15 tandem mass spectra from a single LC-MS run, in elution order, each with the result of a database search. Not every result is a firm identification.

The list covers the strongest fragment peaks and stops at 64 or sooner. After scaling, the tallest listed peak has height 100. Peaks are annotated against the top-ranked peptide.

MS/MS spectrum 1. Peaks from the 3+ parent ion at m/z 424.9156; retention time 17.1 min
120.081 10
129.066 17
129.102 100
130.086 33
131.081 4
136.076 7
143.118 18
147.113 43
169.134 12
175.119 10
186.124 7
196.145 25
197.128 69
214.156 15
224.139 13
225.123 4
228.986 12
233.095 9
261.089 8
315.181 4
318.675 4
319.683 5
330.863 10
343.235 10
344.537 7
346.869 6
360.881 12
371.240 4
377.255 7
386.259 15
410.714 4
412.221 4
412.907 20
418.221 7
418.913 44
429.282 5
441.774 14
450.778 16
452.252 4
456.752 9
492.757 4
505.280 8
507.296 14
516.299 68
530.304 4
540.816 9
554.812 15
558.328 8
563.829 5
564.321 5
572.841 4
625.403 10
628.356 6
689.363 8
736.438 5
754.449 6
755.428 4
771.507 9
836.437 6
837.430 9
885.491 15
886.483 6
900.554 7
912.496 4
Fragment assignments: y1 +K 147.11 | y3 +PV 343.24 | y7 771.51 | y7(2+) 386.26 | y8 +E 900.55 | y8(2+) 450.78 | y9(2+) +M 516.30 | y9(3+) 344.54 | y10(2+) +I 572.84 | b10(2+) 563.83 | y1-H2O 129.10 | y1-NH3 130.09 | y7-H2O(2+) 377.26 | y8-H2O(2+) 441.77 | y9-H2O(2+) 507.30 | y10-NH3(2+) 564.32 | b2-H2O 224.14 | b2-NH3 225.12 | b8-H2O 912.50 | b8-H2O(2+) 456.75 | b9-H2O(2+) 505.28 | b10-H2O(2+) 554.81 | a2 214.16 | p-H2O(3+) 418.91 | int PV-CO 169.13 | int PV 197.13 | int ME-CO 233.10 | int ME 261.09 | int SAK[+14.0157]K 429.28
Peptide call: QIMESAK[+14.0157]KPVK, probability 45%; or QIMESAKK[+14.0157]PVK, probability 45%

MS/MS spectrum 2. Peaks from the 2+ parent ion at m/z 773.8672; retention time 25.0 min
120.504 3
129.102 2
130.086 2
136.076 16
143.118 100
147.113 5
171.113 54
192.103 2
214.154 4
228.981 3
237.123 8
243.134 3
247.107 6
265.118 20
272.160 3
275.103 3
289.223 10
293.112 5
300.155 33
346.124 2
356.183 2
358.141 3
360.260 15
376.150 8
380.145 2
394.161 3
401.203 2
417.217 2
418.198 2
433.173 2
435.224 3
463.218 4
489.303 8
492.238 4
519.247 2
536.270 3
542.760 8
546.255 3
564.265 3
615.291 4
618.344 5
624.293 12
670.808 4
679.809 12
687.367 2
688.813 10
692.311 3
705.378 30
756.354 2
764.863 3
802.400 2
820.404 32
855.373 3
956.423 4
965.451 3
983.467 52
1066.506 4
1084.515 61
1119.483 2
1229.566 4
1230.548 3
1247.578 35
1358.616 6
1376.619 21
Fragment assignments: y1 +K 147.11 | y2 +K[+14.0157] 289.22 | y3 +A 360.26 | y4 +E 489.30 | y5 +E 618.34 | y6 +S 705.38 | y7 +D 820.40 | y8 +Y 983.47 | y8(2+) 492.24 | y9 +T 1084.52 | y9(2+) 542.76 | y10 +Y 1247.58 | y10(2+) 624.29 | y11 +E 1376.62 | y11(2+) 688.81 | b2 +GI 171.11 | b3 +E 300.16 | b4 +Y 463.22 | b5 +T 564.27 | y1-H2O 129.10 | y1-NH3 130.09 | y6-H2O 687.37 | y7-H2O 802.40 | y8-H2O 965.45 | y9-H2O 1066.51 | y10-H2O 1229.57 | y10-NH3 1230.55 | y10-H2O(2+) 615.29 | y11-H2O 1358.62 | y11-H2O(2+) 679.81 | b5-H2O 546.26 | a2 143.12 | a3 272.16 | a4 435.22 | a5 536.27 | p-H2O(2+) 764.86 | int AK[+14.0157] 214.15 | int YT-CO 237.12 | int IE 243.13 | int YT-H2O 247.11 | int YT 265.12 | int EY-H2O 275.10 | int EY 293.11 | int SEE 346.12 | int EYT-H2O 376.15 | int TYD 380.15 | int EYT 394.16 | imm Y 136.08
Peptide call: GIEYTYDSEEAK[+14.0157]K, probability 90%
Matched intensity: 94% | Cleavages seen: 11 of 12 | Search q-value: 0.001

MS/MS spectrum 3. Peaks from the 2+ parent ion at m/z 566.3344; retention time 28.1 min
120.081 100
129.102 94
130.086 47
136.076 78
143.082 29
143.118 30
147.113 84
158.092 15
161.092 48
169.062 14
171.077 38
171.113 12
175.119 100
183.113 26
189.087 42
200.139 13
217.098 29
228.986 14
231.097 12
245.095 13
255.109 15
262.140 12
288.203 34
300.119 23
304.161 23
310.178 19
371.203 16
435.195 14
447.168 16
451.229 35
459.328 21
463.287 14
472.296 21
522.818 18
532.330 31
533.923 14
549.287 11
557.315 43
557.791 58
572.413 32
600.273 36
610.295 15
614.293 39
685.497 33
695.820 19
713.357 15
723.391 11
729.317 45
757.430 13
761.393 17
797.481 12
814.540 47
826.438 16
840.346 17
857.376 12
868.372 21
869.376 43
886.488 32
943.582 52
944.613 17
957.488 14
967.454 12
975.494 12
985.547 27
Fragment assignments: y1 +K 147.11 | y4 +K[+14.0157]AV 459.33 | y5 +I 572.41 | y6 +L 685.50 | y7 +E 814.54 | y8 +E 943.58 | y8(2+) 472.30 | y9(2+) +T 522.82 | b2 +ST 189.09 | b4 +EE 447.17 | b8 886.49 | y1-H2O 129.10 | y1-NH3 130.09 | y8-H2O(2+) 463.29 | b2-H2O 171.08 | b3-H2O 300.12 | a2 161.09
Peptide call: STEELIK[+14.0157]AVK, probability 85%
Matched intensity: 35% | Cleavages seen: 8 of 9 | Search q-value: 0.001

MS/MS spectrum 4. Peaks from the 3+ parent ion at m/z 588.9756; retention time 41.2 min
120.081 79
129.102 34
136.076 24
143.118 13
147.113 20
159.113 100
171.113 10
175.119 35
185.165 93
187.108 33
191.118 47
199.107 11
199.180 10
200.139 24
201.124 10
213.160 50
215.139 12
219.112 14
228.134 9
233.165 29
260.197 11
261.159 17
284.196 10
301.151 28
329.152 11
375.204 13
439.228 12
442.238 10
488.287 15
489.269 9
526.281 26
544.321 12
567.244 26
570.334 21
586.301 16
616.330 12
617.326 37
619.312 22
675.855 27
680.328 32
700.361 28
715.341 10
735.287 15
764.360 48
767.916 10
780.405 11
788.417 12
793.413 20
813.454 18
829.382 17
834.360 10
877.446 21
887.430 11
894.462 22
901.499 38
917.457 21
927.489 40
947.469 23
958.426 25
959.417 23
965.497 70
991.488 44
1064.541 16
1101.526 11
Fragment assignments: y1 +R 175.12 | y7 780.41 | y9(2+) +EK[+14.0157] 526.28 | y11(2+) +AD 619.31 | y12(2+) +L 675.86 | y14(2+) +AL 767.92 | imm F 120.08
Peptide call: ETALLADEK[+14.0157]SGFSNIR, probability 30%; or ETALLADE[+14.0157]KSGFSNIR, probability 10%

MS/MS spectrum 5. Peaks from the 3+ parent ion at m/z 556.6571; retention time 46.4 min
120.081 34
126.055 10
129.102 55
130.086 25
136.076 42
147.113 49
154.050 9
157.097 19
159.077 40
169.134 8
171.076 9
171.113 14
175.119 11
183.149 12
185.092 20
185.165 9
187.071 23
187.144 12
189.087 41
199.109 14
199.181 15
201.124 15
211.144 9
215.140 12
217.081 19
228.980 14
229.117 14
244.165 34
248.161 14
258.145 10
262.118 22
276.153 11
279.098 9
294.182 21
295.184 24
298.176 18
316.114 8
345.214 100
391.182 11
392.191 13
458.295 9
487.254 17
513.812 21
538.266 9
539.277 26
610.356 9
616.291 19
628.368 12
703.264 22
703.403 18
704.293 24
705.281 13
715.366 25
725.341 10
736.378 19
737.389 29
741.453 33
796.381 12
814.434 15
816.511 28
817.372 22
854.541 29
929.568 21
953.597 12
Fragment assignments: y1 +K 147.11 | y2 +P 244.17 | y5 +GGE 487.25 | y6 +E 616.29 | y7 +V 715.37 | y8 +V 814.43 | b6 628.37 | b7 +L 741.45 | b8 +L 854.54 | b9 +V 953.60 | y1-H2O 129.10 | y1-NH3 130.09 | b6-H2O 610.36 | int GSL 258.15
Peptide call: KE[+14.0157]IVGSLLVVEGGEPK, probability 35%; or K[+14.0157]EIVGSLLVVEGGEPK, probability 20%

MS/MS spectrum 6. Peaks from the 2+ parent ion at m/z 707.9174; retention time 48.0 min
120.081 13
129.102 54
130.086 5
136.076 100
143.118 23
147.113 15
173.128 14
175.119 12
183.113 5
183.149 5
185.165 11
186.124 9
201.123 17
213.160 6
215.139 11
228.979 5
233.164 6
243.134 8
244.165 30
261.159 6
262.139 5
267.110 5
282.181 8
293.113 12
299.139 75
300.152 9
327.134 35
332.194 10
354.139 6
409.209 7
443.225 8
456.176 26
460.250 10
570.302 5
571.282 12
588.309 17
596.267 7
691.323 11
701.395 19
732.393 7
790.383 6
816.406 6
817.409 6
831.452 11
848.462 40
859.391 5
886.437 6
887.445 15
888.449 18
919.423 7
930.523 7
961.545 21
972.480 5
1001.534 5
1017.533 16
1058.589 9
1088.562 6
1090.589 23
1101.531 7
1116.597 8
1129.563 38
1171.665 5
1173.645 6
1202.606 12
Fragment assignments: y1 +K 147.11 | y2 +P 244.17 | y10 1173.65 | b6 732.39 | b7 +V 831.45 | b8 +V 930.52 | b9 +Q 1058.59 | b10 +L 1171.67 | y1-H2O 129.10 | y1-NH3 130.09 | imm F 120.08
Peptide call: VK[+14.0157]FVEDVVQLPK, probability 35%

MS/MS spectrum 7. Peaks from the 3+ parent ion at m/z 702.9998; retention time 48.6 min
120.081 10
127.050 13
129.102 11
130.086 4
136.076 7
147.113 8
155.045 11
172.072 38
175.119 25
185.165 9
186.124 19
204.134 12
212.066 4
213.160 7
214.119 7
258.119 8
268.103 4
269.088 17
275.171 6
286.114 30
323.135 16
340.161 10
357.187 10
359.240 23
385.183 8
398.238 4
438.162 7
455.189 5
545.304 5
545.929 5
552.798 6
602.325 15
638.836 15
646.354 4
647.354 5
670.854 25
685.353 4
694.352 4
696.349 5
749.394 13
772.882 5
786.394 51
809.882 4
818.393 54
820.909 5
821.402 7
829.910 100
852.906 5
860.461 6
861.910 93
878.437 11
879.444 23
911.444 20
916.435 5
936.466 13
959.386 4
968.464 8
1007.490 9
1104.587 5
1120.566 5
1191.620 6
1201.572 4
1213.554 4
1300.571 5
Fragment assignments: none
Peptide call: unidentified

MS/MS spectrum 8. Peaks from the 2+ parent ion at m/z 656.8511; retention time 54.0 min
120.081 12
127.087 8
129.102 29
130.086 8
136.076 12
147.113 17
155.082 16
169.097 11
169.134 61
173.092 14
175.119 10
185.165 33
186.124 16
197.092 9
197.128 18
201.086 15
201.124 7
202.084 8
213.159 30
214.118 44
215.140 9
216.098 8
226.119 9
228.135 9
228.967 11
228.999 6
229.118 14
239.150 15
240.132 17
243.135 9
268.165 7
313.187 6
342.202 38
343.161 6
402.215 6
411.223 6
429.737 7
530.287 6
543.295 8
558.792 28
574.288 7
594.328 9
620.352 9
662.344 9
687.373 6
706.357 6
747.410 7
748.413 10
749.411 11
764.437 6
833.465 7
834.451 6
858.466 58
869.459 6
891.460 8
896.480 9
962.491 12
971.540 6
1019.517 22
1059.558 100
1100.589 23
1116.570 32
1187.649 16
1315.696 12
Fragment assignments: y1 +K 147.11 | y3 +TY 411.22 | y4 +Y 574.29 | y5 +L 687.37 | y7 +GF 891.46 | y8 +A 962.49 | y9 +G 1019.52 | y10 +P 1116.57 | y10(2+) 558.79 | b2 +PV 197.13 | y1-H2O 129.10 | y1-NH3 130.09 | a2 169.13 | int PGA 226.12 | int PGAGFL 543.30 | imm F 120.08 | imm Y 136.08
Peptide call: PVPGAGFLYTYK, probability 99%
Matched intensity: 30% | Cleavages seen: 8 of 11 | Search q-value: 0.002

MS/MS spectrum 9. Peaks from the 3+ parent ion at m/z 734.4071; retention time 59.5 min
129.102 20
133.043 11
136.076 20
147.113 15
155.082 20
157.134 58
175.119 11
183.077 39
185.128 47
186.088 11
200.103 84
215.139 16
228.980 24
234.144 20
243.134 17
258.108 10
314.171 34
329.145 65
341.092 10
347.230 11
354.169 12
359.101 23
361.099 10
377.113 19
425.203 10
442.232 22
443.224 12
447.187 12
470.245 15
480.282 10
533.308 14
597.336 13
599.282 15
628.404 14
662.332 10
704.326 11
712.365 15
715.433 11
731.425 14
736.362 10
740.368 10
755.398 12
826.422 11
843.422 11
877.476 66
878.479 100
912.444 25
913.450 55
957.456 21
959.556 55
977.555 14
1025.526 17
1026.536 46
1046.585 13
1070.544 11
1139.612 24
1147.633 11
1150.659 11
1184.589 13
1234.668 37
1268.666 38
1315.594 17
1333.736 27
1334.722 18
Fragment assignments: y1 +K 147.11 | y5 628.40 | y6 +S 715.43 | y8 +PF 959.56 | y8(2+) 480.28 | y9 +S 1046.59 | y10 +T 1147.63 | y11 +S 1234.67 | y12 +V 1333.74 | b2 +IA 185.13 | b3 +E 314.17 | b7 755.40 | y1-H2O 129.10 | a2 157.13 | int EAQ 329.15 | int LEAQ 442.23
Peptide call: IAELEAQIVSTSPFSPELK[+14.0157]K, probability 65%; or IAELEAQIVSTSPFSPE[+14.0157]LKK, probability 20%

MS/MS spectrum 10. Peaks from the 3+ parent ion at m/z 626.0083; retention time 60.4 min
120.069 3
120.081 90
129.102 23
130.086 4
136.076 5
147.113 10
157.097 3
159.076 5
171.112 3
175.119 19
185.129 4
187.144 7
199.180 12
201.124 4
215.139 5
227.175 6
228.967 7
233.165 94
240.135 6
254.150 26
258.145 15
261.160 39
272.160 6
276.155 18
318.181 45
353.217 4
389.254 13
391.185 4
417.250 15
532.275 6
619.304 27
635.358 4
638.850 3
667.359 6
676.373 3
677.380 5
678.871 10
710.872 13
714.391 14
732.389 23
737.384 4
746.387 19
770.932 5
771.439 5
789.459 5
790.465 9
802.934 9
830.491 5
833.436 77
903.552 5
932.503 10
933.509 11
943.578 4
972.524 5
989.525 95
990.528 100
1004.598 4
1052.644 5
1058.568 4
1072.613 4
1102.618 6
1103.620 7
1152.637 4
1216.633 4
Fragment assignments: y1 +K 147.11 | y2 +E 276.16 | y3 +D 391.19 | y7 830.49 | y8 +L 943.58 | y9 +E 1072.61 | y11(2+) +GM[+15.9949] 638.85 | y12(2+) +G 667.36 | y13(2+) +S 710.87 | y14(2+) +A 746.39 | y15(2+) +I 802.93 | b2 +GT 159.08 | b3 +I 272.16 | y1-H2O 129.10 | y1-NH3 130.09 | y2-H2O 258.15 | y12-CH4SO(2+) 635.36 | y13-CH4SO(2+) 678.87 | y14-CH4SO(2+) 714.39 | y14-H2O(2+) 737.38 | y15-CH4SO(2+) 770.93 | b3-H2O 254.15 | y15-CH4SO(2+) isotope 771.44
Peptide call: GTIIASGGM[+15.9949]ELAK[+14.0157]LIDEK, probability 80%; or GTIIASGGM[+15.9949]ELAKLID[+14.0157]EK, probability 5%

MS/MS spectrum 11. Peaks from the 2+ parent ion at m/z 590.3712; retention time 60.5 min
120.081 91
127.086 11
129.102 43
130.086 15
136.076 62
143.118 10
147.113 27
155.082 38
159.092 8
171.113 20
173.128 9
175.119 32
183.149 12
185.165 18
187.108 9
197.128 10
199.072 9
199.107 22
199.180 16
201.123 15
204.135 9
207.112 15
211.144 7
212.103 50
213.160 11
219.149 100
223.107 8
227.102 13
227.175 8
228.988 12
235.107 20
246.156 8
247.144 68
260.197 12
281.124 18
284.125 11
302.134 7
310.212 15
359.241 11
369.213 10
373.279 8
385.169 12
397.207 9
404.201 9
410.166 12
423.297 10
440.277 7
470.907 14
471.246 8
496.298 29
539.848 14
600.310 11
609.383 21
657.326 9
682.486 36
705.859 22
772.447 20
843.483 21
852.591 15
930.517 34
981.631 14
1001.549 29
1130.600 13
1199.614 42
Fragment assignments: y1 +K 147.11 | y2 +L 260.20 | y3 +I 373.28 | y6 +PVI 682.49 | y8 +GI 852.59 | y9 +E 981.63 | y10(2+) +P 539.85 | b2 +TP 199.11 | b4 +EG 385.17 | y1-H2O 129.10 | y1-NH3 130.09 | a2 171.11
Peptide call: TPEGIPVIILK, probability 90%
Matched intensity: 18% | Cleavages seen: 8 of 10 | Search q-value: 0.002

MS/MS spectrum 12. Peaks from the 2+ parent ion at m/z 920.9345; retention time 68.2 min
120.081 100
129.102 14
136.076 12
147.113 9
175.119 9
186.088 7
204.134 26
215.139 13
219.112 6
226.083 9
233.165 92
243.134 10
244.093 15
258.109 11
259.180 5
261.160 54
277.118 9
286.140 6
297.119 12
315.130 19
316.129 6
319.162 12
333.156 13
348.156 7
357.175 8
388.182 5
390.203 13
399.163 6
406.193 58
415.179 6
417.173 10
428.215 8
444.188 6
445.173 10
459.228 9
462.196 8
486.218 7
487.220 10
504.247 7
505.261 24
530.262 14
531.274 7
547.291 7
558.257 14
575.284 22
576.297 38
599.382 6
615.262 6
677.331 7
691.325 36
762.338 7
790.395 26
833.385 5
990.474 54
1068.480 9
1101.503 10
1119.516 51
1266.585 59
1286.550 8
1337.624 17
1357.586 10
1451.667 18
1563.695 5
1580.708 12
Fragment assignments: none
Peptide call: no peptide assigned

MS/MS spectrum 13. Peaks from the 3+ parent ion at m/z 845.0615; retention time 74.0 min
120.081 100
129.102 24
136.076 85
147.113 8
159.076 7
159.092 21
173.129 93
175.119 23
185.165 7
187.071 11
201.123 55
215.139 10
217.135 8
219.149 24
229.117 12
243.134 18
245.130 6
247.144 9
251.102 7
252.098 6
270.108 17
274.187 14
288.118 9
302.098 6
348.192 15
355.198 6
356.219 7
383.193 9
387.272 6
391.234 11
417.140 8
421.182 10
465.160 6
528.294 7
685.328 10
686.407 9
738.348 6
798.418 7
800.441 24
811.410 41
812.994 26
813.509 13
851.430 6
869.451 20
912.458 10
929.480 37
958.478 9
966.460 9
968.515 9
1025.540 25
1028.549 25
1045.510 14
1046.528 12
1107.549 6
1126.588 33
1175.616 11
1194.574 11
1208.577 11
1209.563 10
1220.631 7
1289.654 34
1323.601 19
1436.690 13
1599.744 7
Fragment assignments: none
Peptide call: unidentified

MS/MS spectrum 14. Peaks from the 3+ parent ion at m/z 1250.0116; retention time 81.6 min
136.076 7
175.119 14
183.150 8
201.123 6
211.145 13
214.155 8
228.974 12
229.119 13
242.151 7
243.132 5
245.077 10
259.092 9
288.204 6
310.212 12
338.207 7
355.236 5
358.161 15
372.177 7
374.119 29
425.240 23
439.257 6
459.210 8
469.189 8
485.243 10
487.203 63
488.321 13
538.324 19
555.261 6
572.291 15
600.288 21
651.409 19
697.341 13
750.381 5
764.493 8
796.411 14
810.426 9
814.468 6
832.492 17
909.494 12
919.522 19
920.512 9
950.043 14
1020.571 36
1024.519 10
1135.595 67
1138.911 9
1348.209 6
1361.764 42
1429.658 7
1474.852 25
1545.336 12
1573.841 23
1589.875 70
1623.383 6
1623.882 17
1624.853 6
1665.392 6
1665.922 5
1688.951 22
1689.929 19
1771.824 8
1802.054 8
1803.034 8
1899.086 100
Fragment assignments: y1 +R 175.12 | y14(2+) 814.47 | y23(2+) 1348.21 | y27(2+) 1545.34 | y28(2+) +G 1573.84 | y29(2+) +V 1623.38 | b2 +QL 242.15 | b3 +I 355.24 | b3-NH3 338.21 | b4-NH3 485.24 | a2 214.16 | imm Y 136.08 | y29(2+) isotope 1623.88
Peptide call: QLIM[+15.9949]VGPLALFTVYAEIEDLPATILLPYADRER isolated at M+1, probability 90%
Matched intensity: 12% | Cleavages seen: 8 of 32 | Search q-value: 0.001

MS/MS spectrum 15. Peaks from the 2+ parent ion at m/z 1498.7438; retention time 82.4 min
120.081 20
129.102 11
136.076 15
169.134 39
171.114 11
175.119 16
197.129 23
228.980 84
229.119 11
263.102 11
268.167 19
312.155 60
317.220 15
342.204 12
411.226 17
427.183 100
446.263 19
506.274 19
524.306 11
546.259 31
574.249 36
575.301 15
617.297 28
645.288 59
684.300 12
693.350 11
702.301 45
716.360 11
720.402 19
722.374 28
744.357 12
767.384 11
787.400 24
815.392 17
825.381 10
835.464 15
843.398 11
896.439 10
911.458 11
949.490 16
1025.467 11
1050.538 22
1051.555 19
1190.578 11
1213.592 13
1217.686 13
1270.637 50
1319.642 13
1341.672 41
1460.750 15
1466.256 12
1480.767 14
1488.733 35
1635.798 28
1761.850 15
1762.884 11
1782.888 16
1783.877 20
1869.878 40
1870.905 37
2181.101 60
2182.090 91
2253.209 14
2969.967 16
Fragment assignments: y3 +VAK 317.22 | y4 +E 446.26 | y5 +E 575.30 | y6 +F 722.37 | y7 +L 835.46 | y8 +N 949.49 | y9 +T 1050.54 | y11 +GY 1270.64 | y12 +A 1341.67 | y13 +F 1488.73 | y14 +F 1635.80 | y16 +SF 1869.88 | y19 +PTL 2181.10 | b2 +GI 171.11 | b3 +P 268.17 | b7 744.36 | b8 +A 815.39 | b12 1213.59 | b17 1782.89 | y1-H2O 129.10 | y26-H2O(2+) 1460.75 | a7 716.36 | a8 787.40 | int PVD 312.16 | int PVDD 427.18 | int PVDDF 574.25 | int PVDDFA 645.29 | imm F 120.08 | imm Y 136.08 | b17 isotope 1783.88 | y19 isotope 2182.09
Peptide call: GIPVDDFAPTLSFFFAGYTNLFEEVAK isolated at M+1, probability 99%
Matched intensity: 60% | Cleavages seen: 18 of 26 | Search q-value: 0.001

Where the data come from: Experimental condition: organism: Metallosphaera javensis and Candidatus Micrarchaeota ARM-1; material: whole cells; treatment: co-culture with symbiont ARM-1. The protease used was trypsin. Instrument used: Orbitrap Exploris 480. Fragmentation used: HCD.